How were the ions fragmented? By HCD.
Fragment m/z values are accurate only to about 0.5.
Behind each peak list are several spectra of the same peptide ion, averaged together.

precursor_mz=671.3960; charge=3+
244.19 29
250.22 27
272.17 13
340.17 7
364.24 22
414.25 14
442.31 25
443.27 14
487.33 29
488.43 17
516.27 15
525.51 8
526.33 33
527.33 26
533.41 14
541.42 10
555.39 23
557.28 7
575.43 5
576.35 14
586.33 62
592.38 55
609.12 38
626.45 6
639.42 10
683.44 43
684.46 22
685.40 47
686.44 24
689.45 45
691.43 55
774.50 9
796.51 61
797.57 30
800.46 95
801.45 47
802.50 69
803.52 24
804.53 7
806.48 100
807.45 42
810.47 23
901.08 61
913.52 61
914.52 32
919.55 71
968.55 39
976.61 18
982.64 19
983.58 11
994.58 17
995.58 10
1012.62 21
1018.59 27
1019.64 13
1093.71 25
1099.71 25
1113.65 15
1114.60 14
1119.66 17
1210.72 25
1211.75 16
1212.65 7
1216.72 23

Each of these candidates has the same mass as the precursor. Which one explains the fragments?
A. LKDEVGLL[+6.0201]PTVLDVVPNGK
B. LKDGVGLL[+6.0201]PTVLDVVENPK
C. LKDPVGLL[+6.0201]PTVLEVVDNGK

Chosen: B (LKDGVGLL[+6.0201]PTVLDVVENPK). The b and y ion matches total 2 for A, 15 for B and 2 for C.

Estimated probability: 99%
Explained peaks:
244.19 y2
414.25 b4
487.33 y4
541.42 b11-H2O(2+)
557.28 y10(2+)
586.33 y5
683.44 b7
684.46 b7 iso1
685.40 y6
686.44 y6 iso1
774.50 a8
800.46 y7
801.45 y7 iso1
802.50 b8
803.52 b8 iso1
913.52 y8
914.52 y8 iso1
982.64 b10-H2O
983.58 b10-H2O iso1
994.58 y9-H2O
995.58 y9-H2O iso1
1012.62 y9
1099.71 b11
1113.65 y10
1210.72 y11
1211.75 y11 iso1